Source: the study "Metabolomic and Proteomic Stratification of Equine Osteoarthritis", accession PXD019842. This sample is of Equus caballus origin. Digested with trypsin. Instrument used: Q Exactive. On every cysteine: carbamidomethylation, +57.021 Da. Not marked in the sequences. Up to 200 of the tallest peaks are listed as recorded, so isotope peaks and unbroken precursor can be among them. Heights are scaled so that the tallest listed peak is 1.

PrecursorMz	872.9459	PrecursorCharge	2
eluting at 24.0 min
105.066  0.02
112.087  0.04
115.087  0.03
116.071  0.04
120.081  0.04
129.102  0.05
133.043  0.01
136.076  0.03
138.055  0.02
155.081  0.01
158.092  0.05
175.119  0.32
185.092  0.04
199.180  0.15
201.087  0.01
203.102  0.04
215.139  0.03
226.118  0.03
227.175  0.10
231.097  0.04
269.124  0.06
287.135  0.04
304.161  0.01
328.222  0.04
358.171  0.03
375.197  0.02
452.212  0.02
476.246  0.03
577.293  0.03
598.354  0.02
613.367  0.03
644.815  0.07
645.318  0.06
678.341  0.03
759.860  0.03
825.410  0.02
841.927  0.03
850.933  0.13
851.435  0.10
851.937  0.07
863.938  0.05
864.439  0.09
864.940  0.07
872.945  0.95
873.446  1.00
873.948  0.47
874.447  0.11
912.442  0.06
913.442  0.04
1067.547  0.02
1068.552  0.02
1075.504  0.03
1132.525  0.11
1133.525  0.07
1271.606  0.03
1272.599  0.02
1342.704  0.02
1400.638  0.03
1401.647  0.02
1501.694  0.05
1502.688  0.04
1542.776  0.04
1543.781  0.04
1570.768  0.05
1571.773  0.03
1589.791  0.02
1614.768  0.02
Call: ILTERGYSFTTTAER (near certain)
Monoisotopic mass: 1743.8792 Da
Neutral mass: 1743.877 Da
Order not shown by the fragments: none
Annotated peaks:
175.119: y1 +R
304.161: y2 +E
375.197: y3 +A
476.246: y4 +T
577.293: y5 +T
678.341: y6 +T
825.410: y7 +F
912.442: y8 +S
1075.504: y9 +Y
1132.525: y10 +G
644.815: y11^2 +R
759.860: y13^2 +TE
227.175: b2 +IL
328.222: b3 +T
613.367: b5 +ER
1067.547: b9
1570.768: b14
158.092: y1-NH3
287.135: y2-NH3
358.171: y3-NH3
1271.606: y11-NH3
1400.638: y12-NH3
1501.694: y13-NH3
1614.768: y14-NH3
199.180: a2
1542.776: a14
863.938: p-H2O^2
864.439: p-NH3^2
872.945: p^2
185.092: int(TT-H2O)
201.087: int(AE)
203.102: int(TT)
215.139: int(LT)
231.097: int(TE)
112.087: imm. R-NH3
120.081: imm. F
136.076: imm. Y
645.318: y11^2+i
864.940: p-NH3^2+i
873.446: p^2+i
873.948: p^2+2i
874.447: p^2+3i
913.442: y8+i
1068.552: b9+i
1133.525: y10+i
1272.599: y11-NH3+i
1401.647: y12-NH3+i
1502.688: y13-NH3+i
1543.781: a14+i
1571.773: b14+i